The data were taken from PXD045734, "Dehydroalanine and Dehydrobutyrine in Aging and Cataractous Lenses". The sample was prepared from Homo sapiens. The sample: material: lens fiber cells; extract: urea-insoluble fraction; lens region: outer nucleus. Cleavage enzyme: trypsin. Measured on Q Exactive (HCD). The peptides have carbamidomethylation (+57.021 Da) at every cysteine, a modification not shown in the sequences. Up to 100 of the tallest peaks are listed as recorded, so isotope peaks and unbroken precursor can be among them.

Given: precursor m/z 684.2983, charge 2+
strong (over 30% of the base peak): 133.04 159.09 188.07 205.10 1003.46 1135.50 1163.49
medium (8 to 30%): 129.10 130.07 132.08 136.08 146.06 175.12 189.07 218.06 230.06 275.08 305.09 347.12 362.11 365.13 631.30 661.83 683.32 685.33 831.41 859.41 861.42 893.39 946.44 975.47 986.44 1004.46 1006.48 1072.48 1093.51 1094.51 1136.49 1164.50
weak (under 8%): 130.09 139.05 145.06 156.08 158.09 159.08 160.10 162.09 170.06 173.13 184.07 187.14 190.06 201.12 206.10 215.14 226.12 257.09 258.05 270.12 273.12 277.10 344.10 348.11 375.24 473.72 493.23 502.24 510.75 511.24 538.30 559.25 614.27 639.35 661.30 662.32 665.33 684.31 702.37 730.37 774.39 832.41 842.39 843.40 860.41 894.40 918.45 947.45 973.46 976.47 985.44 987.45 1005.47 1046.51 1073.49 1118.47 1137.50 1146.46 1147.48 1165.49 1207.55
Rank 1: CNSIRVESGCW
P(correct): 99%
PTMs: only the fixed ones
Elemental formula: C55H86N18O19S2
Precursor error: +4.6 ppm
Intensity explained: 61%
Cleavages seen: 10 of 10
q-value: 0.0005
Measured neutral mass: 1366.582 Da
Termini: one end was not made by the enzyme
Order not shown by the fragments: none
Fragment assignments: 205.10 y1 +W, 365.13 y2 +C, 893.39 y7, 1006.48 y8 +I, 1093.51 y9 +S, 1207.55 y10 +N, 275.08 b2 +CN, 362.11 b3 +S, 631.30 b5 +IR, 730.37 b6 +V, 859.41 b7 +E, 946.44 b8 +S, 473.72 b8^2, 1003.46 b9 +G, 502.24 b9^2, 1163.49 b10 +C, 347.12 y2-H2O, 258.05 b2-NH3, 344.10 b3-H2O, 614.27 b5-NH3, 842.39 b7-NH3, 986.44 b9-NH3, 493.23 b9-H2O^2, 1146.46 b10-NH3, 133.04 a1, 702.37 a6, 831.41 a7, 918.45 a8, 975.47 a9, 1135.50 a10, 145.06 internal SG, 173.13 internal SI-CO, 190.06 internal GC-CO, 201.12 internal SI, 218.06 internal GC, 305.09 internal SGC, 159.09 immonium W, 160.10 immonium W 13C, 206.10 y1 13C, 832.41 a7 13C, 860.41 b7 13C, 861.42 b7 13C2, 894.40 y7 13C, 947.45 b8 13C, 976.47 a9 13C, 1004.46 b9 13C, 1005.47 b9 13C2, 1094.51 y9 13C, 1136.49 a10 13C, 1137.50 a10 13C2, 1164.50 b10 13C, 1165.49 b10 13C2